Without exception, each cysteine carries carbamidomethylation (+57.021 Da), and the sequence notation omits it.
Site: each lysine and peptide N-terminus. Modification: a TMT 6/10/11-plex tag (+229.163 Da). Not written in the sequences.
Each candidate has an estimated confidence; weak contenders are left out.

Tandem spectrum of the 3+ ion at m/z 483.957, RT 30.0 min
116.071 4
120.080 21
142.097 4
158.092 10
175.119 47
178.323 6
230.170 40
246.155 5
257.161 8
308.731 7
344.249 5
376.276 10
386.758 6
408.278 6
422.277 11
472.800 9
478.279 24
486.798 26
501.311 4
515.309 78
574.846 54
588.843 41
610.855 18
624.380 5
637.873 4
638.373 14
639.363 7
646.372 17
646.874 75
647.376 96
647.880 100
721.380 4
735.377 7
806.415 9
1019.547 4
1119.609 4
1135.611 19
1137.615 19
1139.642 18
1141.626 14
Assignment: GKAGAEGFVR, firm
Modified residues: only the fixed ones; Calculated monoisotopic mass: 1448.8505 Da; Protein match: Protein HTATIP2 (HTATIP2, Q9BUP3); Protein positions: 97-106; Order taken from the database: G1-K2
Ion assignments: imm(F) at 120.080 | y_1-NH3 at 158.092 | y_1 at 175.119 | whole tag at 230.170 | y_2-NH3 at 257.161 | b_4 2+ at 386.758 | b_5 2+ at 422.277 | y_4 at 478.279 | b_6 2+ at 486.798 | b_7 2+ at 515.309 | b_8 2+ at 588.843 | b_9 2+ at 638.373 | y_7 at 735.377 | y_8 at 806.415

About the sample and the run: The sample comes from Homo sapiens. Recorded for this sample: material: cultured cells. The digest was prepared with trypsin. Precursors were fragmented using HCD; instrument: Orbitrap Fusion Lumos.